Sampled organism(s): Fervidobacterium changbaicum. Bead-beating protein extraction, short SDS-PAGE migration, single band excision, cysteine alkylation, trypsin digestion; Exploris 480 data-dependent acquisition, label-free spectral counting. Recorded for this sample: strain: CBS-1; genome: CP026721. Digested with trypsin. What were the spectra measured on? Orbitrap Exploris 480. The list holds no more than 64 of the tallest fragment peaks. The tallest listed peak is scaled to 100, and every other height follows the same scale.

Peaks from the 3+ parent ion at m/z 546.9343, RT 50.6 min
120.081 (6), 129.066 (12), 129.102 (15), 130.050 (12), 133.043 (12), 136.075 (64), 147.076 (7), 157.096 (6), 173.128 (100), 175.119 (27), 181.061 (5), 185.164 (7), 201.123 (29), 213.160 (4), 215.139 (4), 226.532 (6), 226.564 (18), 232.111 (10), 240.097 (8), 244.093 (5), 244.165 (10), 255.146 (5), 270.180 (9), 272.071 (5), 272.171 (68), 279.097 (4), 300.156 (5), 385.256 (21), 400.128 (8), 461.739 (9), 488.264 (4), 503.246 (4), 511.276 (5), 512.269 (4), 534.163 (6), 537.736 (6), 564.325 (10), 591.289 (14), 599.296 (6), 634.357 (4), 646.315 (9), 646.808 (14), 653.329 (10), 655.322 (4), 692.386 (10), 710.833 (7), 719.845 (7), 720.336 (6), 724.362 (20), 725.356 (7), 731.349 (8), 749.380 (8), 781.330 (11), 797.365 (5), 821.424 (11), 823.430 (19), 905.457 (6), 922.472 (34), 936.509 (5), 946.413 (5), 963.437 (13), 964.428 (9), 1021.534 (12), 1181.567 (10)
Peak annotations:
| m/z | ion |
|---|---|
| 175.12 | y1 |
| 564.33 | y4 |
| 692.39 | y5 |
| 821.42 | y6 |
| 922.47 | y7 |
| 461.74 | y7(2+) |
| 1021.53 | y8 |
| 511.28 | y8(2+) |
| 1181.57 | y9 |
| 591.29 | y9(2+) |
| 655.32 | y10(2+) |
| 719.85 | y11(2+) |
| 201.12 | b2 |
| 646.32 | y10-18(2+) |
| 646.81 | y10-17(2+) |
| 710.83 | y11-18(2+) |
| 173.13 | a2 |
| 120.08 | immonium F |
| 133.04 | immonium C(cam) |
Interpretation: SLEQC(cam)VTEQFNKR
ID confidence: 0.99
Share of listed intensity explained: 41%
Bonds covered: 9 of 12
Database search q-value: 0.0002
From protein: Ferrous iron transport protein B (feoB, A0ABX5QQC4)
Residues: 183-195